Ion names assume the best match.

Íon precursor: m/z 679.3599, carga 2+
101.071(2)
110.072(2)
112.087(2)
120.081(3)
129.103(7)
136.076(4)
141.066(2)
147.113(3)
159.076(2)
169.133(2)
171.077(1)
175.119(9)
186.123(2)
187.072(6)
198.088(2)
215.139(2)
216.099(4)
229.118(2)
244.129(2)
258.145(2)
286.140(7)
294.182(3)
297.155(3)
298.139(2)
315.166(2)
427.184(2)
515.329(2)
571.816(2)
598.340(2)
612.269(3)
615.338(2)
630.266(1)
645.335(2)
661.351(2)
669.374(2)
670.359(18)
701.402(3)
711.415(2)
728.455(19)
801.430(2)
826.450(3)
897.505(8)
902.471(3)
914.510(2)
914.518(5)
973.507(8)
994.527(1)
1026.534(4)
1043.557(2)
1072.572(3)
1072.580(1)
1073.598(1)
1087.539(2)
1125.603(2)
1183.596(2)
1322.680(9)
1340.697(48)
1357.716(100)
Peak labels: 101.071 is immonium Q; 110.072 is immonium H; 120.081 is immonium F; 129.103 is y1-H2O; 147.113 is y1; 159.076 is a2; 187.072 is b2; 258.145 is a3; 286.140 is b3; 294.182 is y2; 670.359 is prec-H2O 2+; 801.430 is y6; 902.471 is y7; 973.507 is y8; 1072.580 is y9; 1357.716 is prec
Rank 1: GEVVATHQLEFK - 90%
Formula: C61H96N16O19
Precursor error: +1.1 ppm
Cleavages seen: 7 of 11
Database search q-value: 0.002
Source protein: glycerol kinase (BJF96_g3892, A0A2J8C735)
Residues: 27-38
Order not shown by the fragments: G1-E2, H7-E10
Looks chimeric with: QSVEADINGLRR (2+), giving 175.119 is y1; 216.099 is b2; 315.166 is b3; 728.455 is y6; 914.518 is y8; 1043.557 is y9

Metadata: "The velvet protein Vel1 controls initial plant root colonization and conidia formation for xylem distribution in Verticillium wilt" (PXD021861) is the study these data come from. Sample species: Verticillium dahliae JR2. Experimental condition: strain: JR2; material: mycelium; medium: potato dextrose medium; time: 72 h growth; extract: GFP-Trap affinity pull-down. The peptides come from proteins digested with trypsin. The measurements were made on Q Exactive HF. Peaks come from MaxQuant's processed lists, in which most multiply charged fragments are given as 1+.